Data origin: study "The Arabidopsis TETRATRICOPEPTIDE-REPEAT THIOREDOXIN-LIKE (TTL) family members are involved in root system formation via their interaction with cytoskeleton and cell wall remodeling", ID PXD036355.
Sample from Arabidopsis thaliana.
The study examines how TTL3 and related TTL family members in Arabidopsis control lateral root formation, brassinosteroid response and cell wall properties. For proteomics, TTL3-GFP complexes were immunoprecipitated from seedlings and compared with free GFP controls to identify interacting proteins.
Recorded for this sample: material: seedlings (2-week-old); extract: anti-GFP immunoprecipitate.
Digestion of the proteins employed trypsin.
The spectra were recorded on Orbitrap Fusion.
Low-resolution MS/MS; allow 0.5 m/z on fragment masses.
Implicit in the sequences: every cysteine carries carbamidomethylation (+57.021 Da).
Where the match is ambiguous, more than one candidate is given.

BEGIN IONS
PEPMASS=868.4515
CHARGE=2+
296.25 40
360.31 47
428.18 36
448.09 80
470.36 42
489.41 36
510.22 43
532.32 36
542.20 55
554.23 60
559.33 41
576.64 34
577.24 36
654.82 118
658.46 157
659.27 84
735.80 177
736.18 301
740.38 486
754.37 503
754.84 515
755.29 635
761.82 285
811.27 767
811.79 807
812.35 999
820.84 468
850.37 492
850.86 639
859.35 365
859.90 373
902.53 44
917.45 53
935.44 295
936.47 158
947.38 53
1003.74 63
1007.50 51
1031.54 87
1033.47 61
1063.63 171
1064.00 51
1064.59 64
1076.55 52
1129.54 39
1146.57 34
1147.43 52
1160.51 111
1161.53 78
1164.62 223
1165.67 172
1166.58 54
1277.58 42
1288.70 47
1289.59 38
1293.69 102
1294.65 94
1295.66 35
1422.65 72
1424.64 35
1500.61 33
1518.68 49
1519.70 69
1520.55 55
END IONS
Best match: LTVEETKTEEKTEAK
Probability: 0.99
Modified residues: none
Molecular formula: C73H126N18O30
Calculated monoisotopic mass: 1734.8887 Da
Precursor mass error: -0.2 ppm
Intensity explained: 32%
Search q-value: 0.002
Precursor neutral mass: 1734.888 Da
What each peak is:
y8	935.44
y9	1063.63
y9^2+	532.32
y10	1164.62
y11	1293.69
y12	1422.65
y13^2+	761.82
y14^2+	812.35
b8	902.53
b9	1031.54
b10	1160.51
b11	1288.70
b13	1518.68
y5-NH3	559.33
y8-H2O	917.45
y10-H2O	1146.57
b3-H2O	296.25
b5-H2O	554.23
prec-H2O^2+	859.90
y8 13C	936.47
b10 13C	1161.53
y10 13C	1165.67
b11 13C	1289.59
y11 13C	1294.65